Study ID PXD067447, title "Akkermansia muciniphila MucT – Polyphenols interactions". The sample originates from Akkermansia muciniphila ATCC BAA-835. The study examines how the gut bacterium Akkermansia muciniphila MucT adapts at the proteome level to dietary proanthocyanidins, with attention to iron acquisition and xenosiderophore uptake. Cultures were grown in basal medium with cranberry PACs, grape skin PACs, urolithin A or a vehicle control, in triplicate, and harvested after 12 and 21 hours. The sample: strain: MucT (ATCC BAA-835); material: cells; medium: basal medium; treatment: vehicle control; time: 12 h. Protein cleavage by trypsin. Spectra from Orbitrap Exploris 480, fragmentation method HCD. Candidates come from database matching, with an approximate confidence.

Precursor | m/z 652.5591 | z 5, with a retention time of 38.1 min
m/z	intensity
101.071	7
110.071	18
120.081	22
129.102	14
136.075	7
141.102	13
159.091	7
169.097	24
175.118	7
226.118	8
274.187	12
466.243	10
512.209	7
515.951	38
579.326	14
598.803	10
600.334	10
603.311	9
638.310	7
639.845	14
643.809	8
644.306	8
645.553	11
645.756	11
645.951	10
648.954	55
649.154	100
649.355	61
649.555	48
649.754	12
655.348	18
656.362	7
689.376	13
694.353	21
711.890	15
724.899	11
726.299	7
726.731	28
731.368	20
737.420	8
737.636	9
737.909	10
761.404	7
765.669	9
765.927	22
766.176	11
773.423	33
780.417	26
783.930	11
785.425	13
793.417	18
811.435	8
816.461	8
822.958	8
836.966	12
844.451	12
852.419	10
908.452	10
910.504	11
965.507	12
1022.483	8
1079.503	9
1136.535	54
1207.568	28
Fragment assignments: {"175.118": "y1", "274.187": "y2", "603.311": "y5", "731.368": "y6", "844.451": "y7", "598.803": "y10(2+)", "655.348": "y11(2+)", "711.890": "y12(2+)", "785.425": "y13(2+)", "726.731": "y18(3+)", "816.461": "y21(3+)", "852.419": "b8-17", "965.507": "b9-17", "780.417": "b14-17(2+)", "836.966": "b15-17(2+)", "910.504": "b16-17(2+)", "101.071": "a1", "648.954": "parent-18(5+)", "649.154": "parent-17(5+)", "466.243": "int LTNH", "110.071": "immonium H", "120.081": "immonium F", "649.355": "parent-17(5+) isotope", "649.555": "parent-17(5+) 2nd isotope", "649.754": "parent-17(5+) 3rd isotope"}
Ranked matches: {"QAIDRLDGLVPRQNIFILTNHLQEAEVR": "90%"}
Elemental formula: C143H236N44O43
Theoretical neutral mass: 3257.7633 Da
Matched intensity: 51%
Bond coverage: 11 of 27
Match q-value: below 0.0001
Taxon: Akkermansia muciniphila
Precursor neutral mass: 3257.759 Da
Residues whose order the peaks leave open: Q1-D7, G8-V10, P11-I15, T19-H21, E24-E26